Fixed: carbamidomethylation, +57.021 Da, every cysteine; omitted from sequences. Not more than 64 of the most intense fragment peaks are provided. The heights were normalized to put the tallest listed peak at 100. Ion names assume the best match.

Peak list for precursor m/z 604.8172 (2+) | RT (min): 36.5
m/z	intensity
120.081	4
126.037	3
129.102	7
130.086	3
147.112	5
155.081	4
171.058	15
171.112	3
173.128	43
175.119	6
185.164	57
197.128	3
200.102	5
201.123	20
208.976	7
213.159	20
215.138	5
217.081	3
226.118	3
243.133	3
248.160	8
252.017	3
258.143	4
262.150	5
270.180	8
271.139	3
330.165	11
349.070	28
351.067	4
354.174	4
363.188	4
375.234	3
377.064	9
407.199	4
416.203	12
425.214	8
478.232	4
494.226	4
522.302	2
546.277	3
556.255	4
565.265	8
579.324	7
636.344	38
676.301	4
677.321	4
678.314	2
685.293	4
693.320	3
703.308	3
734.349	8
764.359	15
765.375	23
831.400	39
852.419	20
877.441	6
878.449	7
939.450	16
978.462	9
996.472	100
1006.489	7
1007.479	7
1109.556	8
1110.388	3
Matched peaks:
y1: 175.119
y2: 262.150
y3: 375.234
y4: 522.302
y5: 579.324
y6: 636.344
y8: 852.419
y9: 939.450
y10: 996.472
y11: 1109.556
b2: 213.159
b3: 270.180
y10-H2O: 978.462
y11-H2O(2+): 546.277
a2: 185.164
internal LG: 171.112
internal SE: 217.081
internal LGS: 258.143
immonium F: 120.081
Putative peptide: VLGSSEGGFLSR (99%)
Mods: none
Monoisotopic mass: 1207.6197 Da
Matched intensity: 46%
Bonds covered: 10 of 11
Neutral mass: 1207.620 Da
Residues whose order the peaks leave open: S5-E6
Probable second peptide in the scan: SLEIAQAMDTK, charge 2, m/z 603.81; its peaks: y1 147.112, b2 201.123, y2 248.160, b3 330.165, y3 363.188, y4 494.226, y5 565.265, y6 693.320, y7 764.359, y8 877.441, y9 1006.489

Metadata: The material is from Homo sapiens. These are HCD spectra.